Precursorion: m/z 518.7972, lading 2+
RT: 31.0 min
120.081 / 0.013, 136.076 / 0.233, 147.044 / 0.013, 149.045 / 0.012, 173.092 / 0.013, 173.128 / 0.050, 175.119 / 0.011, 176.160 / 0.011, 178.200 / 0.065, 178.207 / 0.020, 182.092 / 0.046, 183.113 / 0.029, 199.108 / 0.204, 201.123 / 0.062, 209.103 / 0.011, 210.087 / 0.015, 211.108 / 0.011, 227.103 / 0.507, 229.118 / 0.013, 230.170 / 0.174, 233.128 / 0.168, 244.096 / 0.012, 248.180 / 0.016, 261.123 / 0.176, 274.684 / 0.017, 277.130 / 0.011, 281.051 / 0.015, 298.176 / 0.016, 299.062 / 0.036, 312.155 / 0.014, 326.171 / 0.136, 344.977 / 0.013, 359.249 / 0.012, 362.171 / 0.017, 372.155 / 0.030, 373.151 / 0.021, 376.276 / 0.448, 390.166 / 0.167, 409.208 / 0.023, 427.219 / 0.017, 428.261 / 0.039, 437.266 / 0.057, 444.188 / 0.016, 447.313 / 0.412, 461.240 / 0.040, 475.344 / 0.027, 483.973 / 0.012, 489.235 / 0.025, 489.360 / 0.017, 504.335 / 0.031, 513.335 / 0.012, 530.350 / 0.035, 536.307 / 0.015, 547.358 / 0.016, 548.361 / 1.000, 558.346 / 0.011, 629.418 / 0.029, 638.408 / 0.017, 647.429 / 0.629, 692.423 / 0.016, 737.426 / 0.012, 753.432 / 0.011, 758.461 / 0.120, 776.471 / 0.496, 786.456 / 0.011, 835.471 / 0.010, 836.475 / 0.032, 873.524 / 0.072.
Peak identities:
376.276: y1+ +K(+229.16)
447.313: y2+ +A
548.361: y3+ +T
647.429: y4+ +V
776.471: y5+ +E
873.524: y6+ +P
437.266: y6++
261.123: b2+ +YP
390.166: b3+ +E
489.235: b4+ +V
359.249: y1-NH3+
530.350: y3-H2O+
629.418: y4-H2O+
758.461: y5-H2O+
428.261: y6-H2O++
372.155: b3-H2O+
233.128: a2+
362.171: a3+
461.240: a4+
173.092: int TA
173.128: int VT-CO
183.113: int VT-H2O
199.108: int PE-CO
201.123: int VT
211.108: int EV-H2O
227.103: int PE
229.118: int EV
326.171: int PEV
427.219: int PEVT
136.076: immonium Y
230.170: cleaved tag
ID: YPEVTAK(+229.16)
How sure: 0.99
Calculated mass: 1035.5804 Da
Explained intensity: 89%
Bond coverage: 6 of 6
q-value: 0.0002
Neutral mass: 1035.580 Da
Residues the ladder does not order: none

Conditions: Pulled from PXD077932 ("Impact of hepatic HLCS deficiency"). The sample derives from Mus musculus. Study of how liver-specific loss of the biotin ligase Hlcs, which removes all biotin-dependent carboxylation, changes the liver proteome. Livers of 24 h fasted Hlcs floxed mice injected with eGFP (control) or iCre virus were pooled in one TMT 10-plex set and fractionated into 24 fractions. Sample details: run type: fraction series; material: liver; genotype: Hlcs floxed; time: 24 h fasted; tmt mix: eGFP-injected control and iCre-injected Hlcs liver knockout; fraction: 11. The protein sample was treated with trypsin for digestion. Instrument and fragmentation method: Orbitrap Fusion Lumos, HCD.